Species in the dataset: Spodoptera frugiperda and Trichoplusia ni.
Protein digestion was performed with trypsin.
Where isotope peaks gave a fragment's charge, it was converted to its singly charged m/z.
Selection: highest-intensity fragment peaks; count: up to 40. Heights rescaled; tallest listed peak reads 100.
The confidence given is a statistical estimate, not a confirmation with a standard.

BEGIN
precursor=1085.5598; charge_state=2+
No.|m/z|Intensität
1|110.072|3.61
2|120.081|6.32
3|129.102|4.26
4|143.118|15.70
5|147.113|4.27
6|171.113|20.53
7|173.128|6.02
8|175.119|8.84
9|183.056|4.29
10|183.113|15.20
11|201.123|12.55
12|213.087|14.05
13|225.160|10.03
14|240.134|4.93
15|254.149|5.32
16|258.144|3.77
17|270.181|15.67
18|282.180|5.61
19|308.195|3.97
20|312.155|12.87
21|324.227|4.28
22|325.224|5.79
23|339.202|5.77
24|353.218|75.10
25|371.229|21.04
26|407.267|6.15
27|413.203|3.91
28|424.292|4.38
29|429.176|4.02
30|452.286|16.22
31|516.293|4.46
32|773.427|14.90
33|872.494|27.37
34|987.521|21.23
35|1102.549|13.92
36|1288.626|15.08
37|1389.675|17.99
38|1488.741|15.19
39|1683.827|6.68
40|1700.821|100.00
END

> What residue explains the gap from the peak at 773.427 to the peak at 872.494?
They sit 99.067 apart, and that matches valine (V) (residue mass 99.068).

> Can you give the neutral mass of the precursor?
It comes to 2169.105 Da, via (m/z − 1.00728) × 2.

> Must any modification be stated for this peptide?
None.

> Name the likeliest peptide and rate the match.
GIVTVPDVTWDDVGSLNQVR, 0.99

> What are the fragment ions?
143.12: a2, 171.11: b2, 173.13: internal VT-CO, 175.12: y1, 183.11: internal VT-H2O, 201.12: internal VT, 213.09: internal PD, 240.13: internal GSL-H2O, 258.14: internal GSL, 270.18: b3, 312.16: internal VPD, 353.22: b4-H2O, 371.23: b4, 413.20: internal TVPD, 452.29: b5-H2O, 516.29: y4, 773.43: y7, 872.49: y8, 987.52: y9, 1102.55: y10, 1288.63: y11, 1389.68: y12, 1488.74: y13, 1700.82: y15

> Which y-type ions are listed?
y1, y4, y7, y8, y9, y10, y11, y12, y13 and y15.

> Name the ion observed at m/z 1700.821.
m/z 1700.821 is y15: the last 15 residues (PDVTWDDVGSLNQVR), charge 1+.